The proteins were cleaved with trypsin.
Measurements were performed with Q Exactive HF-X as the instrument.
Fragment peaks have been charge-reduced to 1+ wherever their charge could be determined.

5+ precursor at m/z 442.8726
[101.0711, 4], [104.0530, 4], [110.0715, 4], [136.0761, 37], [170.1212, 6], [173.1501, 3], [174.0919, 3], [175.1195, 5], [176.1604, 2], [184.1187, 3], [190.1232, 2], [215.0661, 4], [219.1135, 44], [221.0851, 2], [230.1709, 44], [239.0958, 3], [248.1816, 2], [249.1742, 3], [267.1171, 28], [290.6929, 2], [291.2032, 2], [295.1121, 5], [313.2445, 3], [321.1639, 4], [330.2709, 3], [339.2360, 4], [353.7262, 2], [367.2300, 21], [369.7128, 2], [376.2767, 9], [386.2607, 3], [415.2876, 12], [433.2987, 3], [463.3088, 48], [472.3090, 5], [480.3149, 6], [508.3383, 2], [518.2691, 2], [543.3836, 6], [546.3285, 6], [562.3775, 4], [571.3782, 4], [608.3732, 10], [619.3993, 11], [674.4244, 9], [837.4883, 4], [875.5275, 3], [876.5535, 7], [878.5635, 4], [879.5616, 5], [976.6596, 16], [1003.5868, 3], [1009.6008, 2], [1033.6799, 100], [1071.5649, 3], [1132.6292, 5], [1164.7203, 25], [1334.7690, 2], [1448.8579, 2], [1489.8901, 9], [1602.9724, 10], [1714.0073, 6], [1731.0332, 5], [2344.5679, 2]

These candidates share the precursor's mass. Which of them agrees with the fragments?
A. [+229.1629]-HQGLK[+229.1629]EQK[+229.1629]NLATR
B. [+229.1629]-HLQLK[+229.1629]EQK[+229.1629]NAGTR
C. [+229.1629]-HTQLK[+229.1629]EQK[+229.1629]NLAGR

B, namely [+229.1629]-HLQLK[+229.1629]EQK[+229.1629]NAGTR.

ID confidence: almost certain
Assignments: 175.1195 is y1+, 518.2691 is y5+, 875.5275 is y6+, 1003.5868 is y7+, 1132.6292 is y8+, 1489.8901 is y9+, 1602.9724 is y10+, 1731.0332 is y11+, 367.2300 is b1+, 184.1187 is b1++, 480.3149 is b2+, 608.3732 is b3+, 1714.0073 is y11-NH3+, 339.2360 is a1+, 101.0711 is imm Q, 110.0715 is imm H, 230.1709 is whole tag